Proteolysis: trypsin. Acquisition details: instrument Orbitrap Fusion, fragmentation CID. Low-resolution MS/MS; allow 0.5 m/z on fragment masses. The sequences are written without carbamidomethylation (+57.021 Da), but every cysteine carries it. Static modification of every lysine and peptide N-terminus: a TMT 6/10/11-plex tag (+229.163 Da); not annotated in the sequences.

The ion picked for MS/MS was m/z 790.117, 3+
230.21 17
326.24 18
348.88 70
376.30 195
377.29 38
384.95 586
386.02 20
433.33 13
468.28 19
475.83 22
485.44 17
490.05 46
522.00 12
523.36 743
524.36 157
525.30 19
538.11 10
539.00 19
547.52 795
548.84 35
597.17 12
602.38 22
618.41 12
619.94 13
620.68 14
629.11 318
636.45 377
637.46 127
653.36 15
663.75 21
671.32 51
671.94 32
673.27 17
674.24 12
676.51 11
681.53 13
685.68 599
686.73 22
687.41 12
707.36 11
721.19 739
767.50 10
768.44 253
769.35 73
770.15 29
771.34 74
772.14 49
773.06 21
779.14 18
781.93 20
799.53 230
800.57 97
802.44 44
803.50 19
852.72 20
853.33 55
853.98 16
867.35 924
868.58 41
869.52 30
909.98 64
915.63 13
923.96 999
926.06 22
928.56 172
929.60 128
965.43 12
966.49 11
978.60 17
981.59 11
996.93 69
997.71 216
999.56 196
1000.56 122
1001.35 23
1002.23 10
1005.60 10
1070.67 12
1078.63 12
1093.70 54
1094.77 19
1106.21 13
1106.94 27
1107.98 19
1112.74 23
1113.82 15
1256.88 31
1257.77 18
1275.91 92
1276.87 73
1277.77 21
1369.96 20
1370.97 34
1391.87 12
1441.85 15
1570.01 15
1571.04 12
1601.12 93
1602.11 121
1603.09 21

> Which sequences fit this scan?
VRPADPIDYLAEYLFK
Estimated confidence: confident

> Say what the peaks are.
923.96 is b14(2+); 867.35 is b13(2+); 547.52 is b8(2+); 523.36 is y2; 721.19 is b11(2+); 685.68 is b10(2+); 384.95 is b5(2+); 636.45 is y3; 629.11 is b9(2+); 768.44 is b5; 799.53 is y4; 999.56 is y6; 376.30 is y1; 928.56 is y5; 524.36 is y2 isotope; 929.60 is y5 isotope; 637.46 is y3 isotope; 1000.56 is y6 isotope; 800.57 is y4 isotope; 1275.91 is y8; 1276.87 is y8 isotope; 769.35 is b5 isotope; 996.93 is b15(2+); 1093.70 is b8; 490.05 is b7(2+); 377.29 is y1 isotope; 1112.74 is y7; 1094.77 is b8 isotope; 1113.82 is y7 isotope

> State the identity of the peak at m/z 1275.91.
Peak m/z 1275.91 -> y8: the last 8 residues (YLAEYLFK), charge 1+.